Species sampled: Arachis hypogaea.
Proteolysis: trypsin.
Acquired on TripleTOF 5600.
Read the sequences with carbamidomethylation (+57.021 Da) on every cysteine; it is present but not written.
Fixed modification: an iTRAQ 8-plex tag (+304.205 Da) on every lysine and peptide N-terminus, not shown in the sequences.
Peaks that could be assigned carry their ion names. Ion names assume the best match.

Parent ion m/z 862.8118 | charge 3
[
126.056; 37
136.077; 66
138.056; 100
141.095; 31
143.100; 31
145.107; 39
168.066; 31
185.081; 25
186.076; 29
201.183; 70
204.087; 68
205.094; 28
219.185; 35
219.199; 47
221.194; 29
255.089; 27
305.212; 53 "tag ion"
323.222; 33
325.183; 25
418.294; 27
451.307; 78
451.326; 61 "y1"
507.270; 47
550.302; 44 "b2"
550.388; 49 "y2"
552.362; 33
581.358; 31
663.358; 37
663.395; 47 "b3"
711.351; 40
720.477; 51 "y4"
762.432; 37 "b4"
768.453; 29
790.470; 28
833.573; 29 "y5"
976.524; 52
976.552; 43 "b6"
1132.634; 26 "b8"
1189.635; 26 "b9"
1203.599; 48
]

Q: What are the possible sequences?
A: NMIVVDVGGGTGFTTLGIVK (0.99)

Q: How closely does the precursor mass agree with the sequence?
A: Calculated m/z: 862.8310; error: -22.3 ppm.

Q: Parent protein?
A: EF-hand domain-containing protein (Ahy_B02g058325, A0A445AEC3), residues 328 to 347 (shared; other genes: 4).

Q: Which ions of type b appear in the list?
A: b2, b3, b4, b6, b8 and b9.

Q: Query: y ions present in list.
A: y1, y2, y4 and y5.